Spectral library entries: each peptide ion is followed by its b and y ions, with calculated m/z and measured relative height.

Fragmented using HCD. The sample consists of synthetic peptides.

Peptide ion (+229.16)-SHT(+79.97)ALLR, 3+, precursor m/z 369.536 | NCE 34
	175.119 | 870 = y1
	201.147 | 20 = y3++
	227.634 | 350 = b2++
	236.666 | 30 = y4++
	288.203 | 570 = y2
	317.202 | 610 = b1
	318.141 | 80 = b3++
	353.660 | 20 = b4++
	401.287 | 810 = y3
	454.261 | 490 = b2
	472.324 | 1000 = y4

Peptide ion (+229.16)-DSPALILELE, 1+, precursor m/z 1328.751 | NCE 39
	345.197 | 470 = b1
	432.229 | 440 = b2
	529.282 | 100 = b3
	600.319 | 1000 = b4
	713.403 | 980 = b5
	826.487 | 350 = b6
	939.571 | 150 = b7
	1068.614 | 100 = b8

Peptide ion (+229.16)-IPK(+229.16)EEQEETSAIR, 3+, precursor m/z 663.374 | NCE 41
	175.119 | 630 = y1
	288.203 | 50 = y2
	343.254 | 710 = b1
	359.240 | 60 = y3
	399.286 | 80 = b3++
	440.307 | 10 = b2
	446.272 | 90 = y4
	463.807 | 140 = b4++
	528.329 | 210 = b5++
	547.320 | 260 = y5
	592.358 | 170 = b6++
	656.879 | 220 = b7++
	676.362 | 180 = y6
	721.401 | 220 = b8++
	771.924 | 110 = b9++
	774.907 | 70 = y11++
	805.405 | 110 = y7
	815.440 | 120 = b10++
	823.433 | 1000 = y12++
	850.959 | 40 = b11++
	907.501 | 30 = b12++
	933.464 | 120 = y8
	1062.506 | 120 = y9
	1191.549 | 100 = y10
	1645.859 | 10 = y12